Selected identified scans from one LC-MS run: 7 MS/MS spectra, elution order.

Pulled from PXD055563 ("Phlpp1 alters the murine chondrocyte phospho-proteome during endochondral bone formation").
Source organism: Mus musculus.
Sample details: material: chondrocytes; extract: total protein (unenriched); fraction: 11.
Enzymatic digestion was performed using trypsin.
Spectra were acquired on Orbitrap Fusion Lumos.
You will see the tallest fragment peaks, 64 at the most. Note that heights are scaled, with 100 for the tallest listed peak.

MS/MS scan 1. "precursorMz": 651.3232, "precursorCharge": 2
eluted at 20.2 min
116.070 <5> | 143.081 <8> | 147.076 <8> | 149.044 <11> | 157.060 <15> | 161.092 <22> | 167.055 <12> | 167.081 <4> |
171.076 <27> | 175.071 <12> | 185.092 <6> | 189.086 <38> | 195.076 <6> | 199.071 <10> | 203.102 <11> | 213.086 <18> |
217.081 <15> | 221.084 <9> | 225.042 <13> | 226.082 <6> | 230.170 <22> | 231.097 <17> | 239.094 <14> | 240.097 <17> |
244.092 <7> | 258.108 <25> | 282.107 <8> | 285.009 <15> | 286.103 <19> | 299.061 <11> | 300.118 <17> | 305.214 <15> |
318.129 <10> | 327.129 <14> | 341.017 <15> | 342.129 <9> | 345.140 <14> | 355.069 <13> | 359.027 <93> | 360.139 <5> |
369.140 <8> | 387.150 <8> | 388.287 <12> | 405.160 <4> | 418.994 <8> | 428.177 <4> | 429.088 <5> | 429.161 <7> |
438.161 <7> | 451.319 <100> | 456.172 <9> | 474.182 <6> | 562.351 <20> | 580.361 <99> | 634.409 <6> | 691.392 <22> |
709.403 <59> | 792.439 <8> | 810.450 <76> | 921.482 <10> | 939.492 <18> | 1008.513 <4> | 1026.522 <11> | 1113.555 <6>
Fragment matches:
internal SS-CO	147.076
internal SS-H2O	157.060
a2	161.092
b2-H2O	171.076
internal SS	175.071
b2	189.086
internal SE-H2O	199.071
internal ET-CO	203.102
internal ET-H2O	213.086
internal SE	217.081
internal ET	231.097
b3-H2O	258.108
internal SET-H2O	300.118
whole tag	305.214
internal SET	318.129
internal ETE-H2O	342.129
b4-H2O	345.140
internal ETE	360.139
internal SSET	405.160
y1	451.319
b5-H2O	474.182
y2-H2O	562.351
y2	580.361
y3-H2O	691.392
y3	709.403
y4-H2O	792.439
y4	810.450
y5-H2O	921.482
y5	939.492
y6-H2O	1008.513
y6	1026.522
y7	1113.555
Sequences that fit: {"TSSSETEEK(tmtpro)": "99%"}
Theoretical neutral mass: 1300.6319 Da; Precursor mass error: -0.0 ppm; Protein match: CD2-associated protein (Cd2ap, Q9JLQ0); Residues: 231-239; Observed mass: 1300.632 Da; Stretches of unproven order: T1-S2

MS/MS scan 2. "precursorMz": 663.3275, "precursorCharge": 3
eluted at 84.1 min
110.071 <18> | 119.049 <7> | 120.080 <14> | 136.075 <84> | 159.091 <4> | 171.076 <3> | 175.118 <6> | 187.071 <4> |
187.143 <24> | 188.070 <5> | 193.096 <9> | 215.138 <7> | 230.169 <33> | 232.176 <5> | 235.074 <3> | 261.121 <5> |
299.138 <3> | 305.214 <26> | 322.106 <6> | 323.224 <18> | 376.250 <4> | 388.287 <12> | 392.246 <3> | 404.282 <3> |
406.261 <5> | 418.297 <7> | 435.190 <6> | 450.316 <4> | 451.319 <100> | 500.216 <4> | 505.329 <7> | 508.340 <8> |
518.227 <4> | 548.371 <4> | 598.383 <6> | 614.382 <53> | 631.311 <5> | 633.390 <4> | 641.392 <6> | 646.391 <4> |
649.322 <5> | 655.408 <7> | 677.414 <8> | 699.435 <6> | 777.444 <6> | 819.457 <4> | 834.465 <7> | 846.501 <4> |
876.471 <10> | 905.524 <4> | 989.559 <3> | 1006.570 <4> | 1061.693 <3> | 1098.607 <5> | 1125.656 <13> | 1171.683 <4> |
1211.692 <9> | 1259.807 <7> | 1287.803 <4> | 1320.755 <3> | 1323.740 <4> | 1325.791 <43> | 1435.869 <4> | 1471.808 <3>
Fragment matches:
immonium Y	136.075
internal AD	187.071
a2	187.143
b2	215.138
internal SM(ox)	235.074
whole tag	305.214
internal SSM(ox)	322.106
internal LSSM(ox)	435.190
y1	451.319
b5-H2O	518.227
y2	614.382
b6-H2O	631.311
b6	649.322
y3	777.444
y4	834.465
Sequences that fit: {"TLSSM(ox)IMADTSGYYK(tmtpro)": "90%"}
Theoretical neutral mass: 1986.9603 Da; Precursor mass error: +0.2 ppm; Protein match: Annexin A8 (Anxa8, O35640); Residues: 302-316; Observed mass: 1986.961 Da; Stretches of unproven order: T1-L2, S3-I6, M7-S11

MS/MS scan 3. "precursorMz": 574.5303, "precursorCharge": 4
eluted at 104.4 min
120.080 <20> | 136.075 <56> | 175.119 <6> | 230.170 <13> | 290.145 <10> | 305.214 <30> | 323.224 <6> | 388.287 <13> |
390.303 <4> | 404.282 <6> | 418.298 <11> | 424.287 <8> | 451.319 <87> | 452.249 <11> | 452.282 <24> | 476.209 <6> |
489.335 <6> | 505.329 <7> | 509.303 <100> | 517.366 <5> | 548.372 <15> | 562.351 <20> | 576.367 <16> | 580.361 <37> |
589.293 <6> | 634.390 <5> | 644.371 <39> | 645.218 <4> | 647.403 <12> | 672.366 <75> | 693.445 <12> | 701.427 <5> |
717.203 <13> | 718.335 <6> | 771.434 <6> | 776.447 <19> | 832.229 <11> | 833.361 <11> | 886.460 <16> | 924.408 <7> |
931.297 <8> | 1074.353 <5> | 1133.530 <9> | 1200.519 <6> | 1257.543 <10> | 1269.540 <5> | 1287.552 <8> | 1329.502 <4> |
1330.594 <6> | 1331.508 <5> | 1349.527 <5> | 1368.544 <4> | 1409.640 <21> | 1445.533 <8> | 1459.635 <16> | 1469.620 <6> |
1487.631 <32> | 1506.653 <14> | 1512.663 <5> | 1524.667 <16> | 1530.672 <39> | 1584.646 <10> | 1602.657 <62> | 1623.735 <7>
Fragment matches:
immonium F	120.080
immonium Y	136.075
whole tag	305.214
a1	424.287
y1	451.319
b1	452.282
b2	509.303
y2-H2O	562.351
y2	580.361
a3	644.371
b3	672.366
y3	693.445
b4	771.434
b5	886.460
b7	1200.519
b8-H2O	1269.540
b8	1287.552
y9	1409.640
a10	1459.635
b10-H2O	1469.620
b10	1487.631
y10-H2O	1506.653
y10	1524.667
b11-H2O	1584.646
b11	1602.657
y11	1623.735
Sequences that fit: {"(tmtpro)-FGYVDFESAEDLEK(tmtpro) with a calcium ion in place of two protons (+37.947 Da); the site is not settled": "90%"}
Protein match: Nucleolin (Ncl, P09405); Residues: 351-364; Observed mass: 2294.092 Da

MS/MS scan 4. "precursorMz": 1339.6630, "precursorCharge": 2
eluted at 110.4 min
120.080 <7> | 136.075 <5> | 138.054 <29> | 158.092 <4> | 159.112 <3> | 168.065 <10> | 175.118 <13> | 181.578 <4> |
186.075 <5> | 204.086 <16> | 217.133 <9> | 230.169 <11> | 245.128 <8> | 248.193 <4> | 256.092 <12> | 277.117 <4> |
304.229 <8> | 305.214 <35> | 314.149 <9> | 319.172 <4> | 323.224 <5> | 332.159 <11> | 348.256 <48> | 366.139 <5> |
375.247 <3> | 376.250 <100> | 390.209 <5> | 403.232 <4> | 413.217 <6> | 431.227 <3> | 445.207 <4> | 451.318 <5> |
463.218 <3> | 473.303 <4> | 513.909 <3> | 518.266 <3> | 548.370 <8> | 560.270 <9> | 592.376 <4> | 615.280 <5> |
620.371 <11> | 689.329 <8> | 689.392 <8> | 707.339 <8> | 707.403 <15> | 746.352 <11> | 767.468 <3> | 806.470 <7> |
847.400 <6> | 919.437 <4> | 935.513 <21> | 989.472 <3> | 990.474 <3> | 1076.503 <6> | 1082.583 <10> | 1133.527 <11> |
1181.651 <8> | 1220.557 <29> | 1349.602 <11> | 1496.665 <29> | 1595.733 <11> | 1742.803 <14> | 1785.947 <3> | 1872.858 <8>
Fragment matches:
immonium F	120.080
y1-NH3	158.092
y1	175.118
internal PF-CO	217.133
internal PF	245.128
internal EF	277.117
whole tag	305.214
internal PFS-H2O	314.149
y3	319.172
internal PFS	332.159
a1	348.256
b1	376.250
y4	390.209
internal PFSV	431.227
internal FSVE	463.218
b2	473.303
y5	518.266
internal PFSVE	560.270
a3	592.376
y6-NH3	615.280
b3	620.371
y7	689.329
b4-H2O	689.392
internal PFSVEF	707.339
b4	707.403
y8	746.352
b5	806.470
y9	847.400
b6	935.513
y11	989.472
y11 iso1	990.474
y12	1076.503
b7	1082.583
y13	1133.527
b8	1181.651
y14	1220.557
y15	1349.602
y16	1496.665
y17	1595.733
y18	1742.803
Sequences that fit: {"(tmtpro)-APFSVEFVFESGSAATGGNQASGR with an M+1 precursor": "99%"}
Theoretical neutral mass: 2676.3104 Da; Protein match: Mannosyl-oligosaccharide glucosidase (Mogs, Q80UM7); Residues: 325-348; Observed mass: 2677.311 Da (M+1 peak); Stretches of unproven order: G18-N19, S22-G23

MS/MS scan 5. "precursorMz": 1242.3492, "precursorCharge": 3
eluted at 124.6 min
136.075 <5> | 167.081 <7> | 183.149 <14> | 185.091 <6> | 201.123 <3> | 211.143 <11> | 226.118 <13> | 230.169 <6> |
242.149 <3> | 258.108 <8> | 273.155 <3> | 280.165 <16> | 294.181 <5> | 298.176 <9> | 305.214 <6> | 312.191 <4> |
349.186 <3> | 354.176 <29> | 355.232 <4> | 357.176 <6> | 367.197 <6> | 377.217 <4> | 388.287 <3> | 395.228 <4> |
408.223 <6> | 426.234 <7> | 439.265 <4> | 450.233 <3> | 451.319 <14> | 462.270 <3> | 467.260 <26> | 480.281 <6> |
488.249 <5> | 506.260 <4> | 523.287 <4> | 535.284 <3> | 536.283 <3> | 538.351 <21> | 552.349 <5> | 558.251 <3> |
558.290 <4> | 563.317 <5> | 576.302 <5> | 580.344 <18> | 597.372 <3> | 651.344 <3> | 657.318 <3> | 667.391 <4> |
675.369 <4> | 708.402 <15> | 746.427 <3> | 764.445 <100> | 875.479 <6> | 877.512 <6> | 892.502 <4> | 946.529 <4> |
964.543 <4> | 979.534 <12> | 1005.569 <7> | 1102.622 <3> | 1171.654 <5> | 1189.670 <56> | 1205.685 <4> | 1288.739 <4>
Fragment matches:
immonium Y	136.075
internal PS-H2O	167.081
internal LP-CO	183.149
internal PS	185.091
b2	201.123
internal LP	211.143
internal PQ	226.118
internal QL	242.149
internal QE	258.108
b3-H2O	280.165
internal PLT-H2O	294.181
b3	298.176
whole tag	305.214
internal PLT	312.191
internal PQQ	354.176
internal QLI	355.232
internal VQE	357.176
b4-H2O	367.197
internal PSLP	395.228
internal SLPQ	426.234
y1	451.319
internal LPQQ	467.260
b5-H2O	480.281
internal PSLPQ	523.287
y2	538.351
internal PLTTY	576.302
internal PQQLI	580.344
internal PSLPQQ	651.344
y3	667.391
internal PLTTYV	675.369
internal PQQLIQ	708.402
y4-H2O	746.427
y4	764.445
y5-NH3	875.479
y5	892.502
b9-H2O	946.529
b9	964.543
y6	979.534
y8-H2O	1171.654
y8	1189.670
b11	1205.685
y9	1288.739
Sequences that fit: {"SLPSLPQQLIQPLTTYVSGGVQEVPLSQPESK(tmtpro)": "90%"}
Theoretical neutral mass: 3724.0259 Da; Precursor mass error: -0.0 ppm; Protein match: Collagen alpha-3(VI) chain (Col6a3, E9PWQ3); Residues: 803-834; Observed mass: 3724.026 Da; Stretches of unproven order: S1-L2, S4-L9, I10-Q11, P12-E23, P25-L26

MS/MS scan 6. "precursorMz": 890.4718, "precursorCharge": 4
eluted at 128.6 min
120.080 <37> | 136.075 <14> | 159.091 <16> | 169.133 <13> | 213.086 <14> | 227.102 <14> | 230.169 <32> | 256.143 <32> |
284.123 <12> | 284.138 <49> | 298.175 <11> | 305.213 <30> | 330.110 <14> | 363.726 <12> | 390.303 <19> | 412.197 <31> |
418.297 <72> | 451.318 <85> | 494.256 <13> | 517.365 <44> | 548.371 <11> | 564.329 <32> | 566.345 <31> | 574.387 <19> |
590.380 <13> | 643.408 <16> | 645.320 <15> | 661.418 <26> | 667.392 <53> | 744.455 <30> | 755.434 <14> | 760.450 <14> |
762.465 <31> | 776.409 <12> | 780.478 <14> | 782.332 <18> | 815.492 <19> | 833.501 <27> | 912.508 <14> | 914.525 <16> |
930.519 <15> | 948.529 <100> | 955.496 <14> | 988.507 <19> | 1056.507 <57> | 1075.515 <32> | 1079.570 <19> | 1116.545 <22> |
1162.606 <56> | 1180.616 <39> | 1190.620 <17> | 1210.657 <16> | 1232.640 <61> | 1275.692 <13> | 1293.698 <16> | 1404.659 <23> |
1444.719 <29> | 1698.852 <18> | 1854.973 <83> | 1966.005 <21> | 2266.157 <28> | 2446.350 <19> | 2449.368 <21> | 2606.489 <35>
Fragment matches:
immonium F	120.080
immonium W	159.091
internal PE	227.102
internal PW-CO	256.143
internal PEG	284.123
internal PW	284.138
internal PVT	298.175
whole tag	305.213
a1	390.303
internal PWQ	412.197
b1	418.297
y1	451.318
b2	517.365
y2	566.345
b3	574.387
b4-H2O	643.408
internal PVTLPD(na)	645.320
b4	661.418
y3	667.392
b5-H2O	744.455
b5	762.465
y4	780.478
b6-H2O	815.492
b6	833.501
b7-H2O	930.519
b7	948.529
b8	1079.570
b9-H2O	1162.606
b9	1180.616
y8	1210.657
b10-H2O	1275.692
b10	1293.698
y10	1444.719
y14	1854.973
y15-NH3	1966.005
y17	2266.157
Sequences that fit: {"(tmtpro)-LVGSTADMTLPWQPVTLPDPEGFLTDK(tmtpro) with a sodium ion in place of a proton (+21.982 Da); the site is not settled": "90%"}
Protein match: Interferon regulatory factor 3 (Irf3, P70671); Residues: 222-248; Observed mass: 3557.858 Da

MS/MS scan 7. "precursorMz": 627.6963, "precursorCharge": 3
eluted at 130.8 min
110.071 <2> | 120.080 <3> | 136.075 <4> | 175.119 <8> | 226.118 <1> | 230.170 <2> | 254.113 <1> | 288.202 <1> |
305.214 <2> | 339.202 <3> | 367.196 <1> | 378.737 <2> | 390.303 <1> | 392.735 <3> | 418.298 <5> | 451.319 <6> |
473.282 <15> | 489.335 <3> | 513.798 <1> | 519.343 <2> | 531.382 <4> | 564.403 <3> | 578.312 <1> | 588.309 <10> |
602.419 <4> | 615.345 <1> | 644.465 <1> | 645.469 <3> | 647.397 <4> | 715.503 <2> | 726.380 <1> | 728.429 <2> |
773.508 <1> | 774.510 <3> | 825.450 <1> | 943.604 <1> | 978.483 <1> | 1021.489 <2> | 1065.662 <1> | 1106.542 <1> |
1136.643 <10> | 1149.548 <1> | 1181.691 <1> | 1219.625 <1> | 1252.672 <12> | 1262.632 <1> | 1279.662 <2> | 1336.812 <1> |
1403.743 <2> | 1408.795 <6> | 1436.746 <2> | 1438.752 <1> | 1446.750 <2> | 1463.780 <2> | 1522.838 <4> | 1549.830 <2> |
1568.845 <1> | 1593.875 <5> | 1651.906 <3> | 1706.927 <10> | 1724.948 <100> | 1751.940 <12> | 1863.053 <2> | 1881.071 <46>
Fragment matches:
y1	175.119
y2	288.202
whole tag	305.214
a1	390.303
b1	418.298
y4	473.282
b2	489.335
y5	588.309
b3	602.419
b4	715.503
y9-NH3	1021.489
y10-NH3	1149.548
y11-NH3	1262.632
y11	1279.662
b10	1408.795
y13-NH3	1446.750
y13	1463.780
b12	1593.875
parent	1881.071
Sequences that fit: {"(tmtpro)-IALLQSLLDDANLR + a sodium ion in place of a proton (+21.982 Da) (site open)": "90%"}
Protein match: Protein Hook homolog 3 (Hook3, Q8BUK6); Residues: 489-502; Observed mass: 1880.067 Da